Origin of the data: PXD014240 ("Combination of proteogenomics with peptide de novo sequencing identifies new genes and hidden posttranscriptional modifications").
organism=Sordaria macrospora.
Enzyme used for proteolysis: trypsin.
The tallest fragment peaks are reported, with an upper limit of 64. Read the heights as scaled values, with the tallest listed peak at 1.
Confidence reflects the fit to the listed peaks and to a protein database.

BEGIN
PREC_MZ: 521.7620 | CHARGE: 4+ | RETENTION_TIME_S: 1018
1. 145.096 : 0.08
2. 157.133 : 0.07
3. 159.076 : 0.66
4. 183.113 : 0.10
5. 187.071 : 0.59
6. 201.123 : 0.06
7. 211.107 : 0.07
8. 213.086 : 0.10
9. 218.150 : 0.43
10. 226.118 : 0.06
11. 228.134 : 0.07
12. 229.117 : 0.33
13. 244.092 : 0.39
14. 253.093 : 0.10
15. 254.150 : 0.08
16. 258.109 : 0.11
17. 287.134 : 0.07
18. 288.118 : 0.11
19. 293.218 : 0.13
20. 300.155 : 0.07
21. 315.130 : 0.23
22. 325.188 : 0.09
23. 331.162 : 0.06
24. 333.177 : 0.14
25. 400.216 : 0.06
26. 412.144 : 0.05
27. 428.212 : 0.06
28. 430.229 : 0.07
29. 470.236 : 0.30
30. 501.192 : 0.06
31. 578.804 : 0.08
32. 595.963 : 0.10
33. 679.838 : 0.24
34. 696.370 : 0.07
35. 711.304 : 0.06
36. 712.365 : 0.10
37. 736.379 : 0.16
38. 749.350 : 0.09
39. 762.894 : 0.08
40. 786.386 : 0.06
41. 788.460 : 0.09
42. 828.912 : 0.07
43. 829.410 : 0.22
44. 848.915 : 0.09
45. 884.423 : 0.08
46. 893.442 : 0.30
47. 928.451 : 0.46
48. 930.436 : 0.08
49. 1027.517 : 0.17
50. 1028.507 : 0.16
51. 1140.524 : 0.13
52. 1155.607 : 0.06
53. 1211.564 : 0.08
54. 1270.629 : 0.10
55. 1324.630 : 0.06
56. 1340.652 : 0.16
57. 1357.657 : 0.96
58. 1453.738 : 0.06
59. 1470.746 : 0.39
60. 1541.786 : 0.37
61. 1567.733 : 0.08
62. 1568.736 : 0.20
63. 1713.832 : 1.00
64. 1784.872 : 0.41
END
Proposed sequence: LN(+0.98)AAGDAISDKVSENKHDAK (very likely)
Modifications: deamidation on N2
Elemental formula: C86H142N26O34
Precursor mass error: +0.3 ppm
Matched intensity: 72%
Residues whose order the peaks leave open: L1-N2, S13-E14, N15-K16, A19-K20
Peak identities:
ion	m/z
y2	218.150
y3	333.177
y4	470.236
y6	712.365
y8	928.451
y9	1027.517
y10	1155.607
y11	1270.629
y12	1357.657
y13	1470.746
y14	1541.786
y15^2	828.912
y16	1713.832
y17	1784.872
b2	229.117
b3	300.155
b5	428.212
b12^2	578.804
y12-17	1340.652
y13-17	1453.738
y14-17^2	762.894
y16-17^2	848.915
y17-17^2	884.423
b2-18	211.107
a2	201.123
a5	400.216
internal N(+0.98)A-28	159.076
internal N(+0.98)A	187.071
internal EN	244.092
internal HD	253.093
internal N(+0.98)AA	258.109
internal N(+0.98)AAG	315.130
internal SDK	331.162
internal SDKV	430.229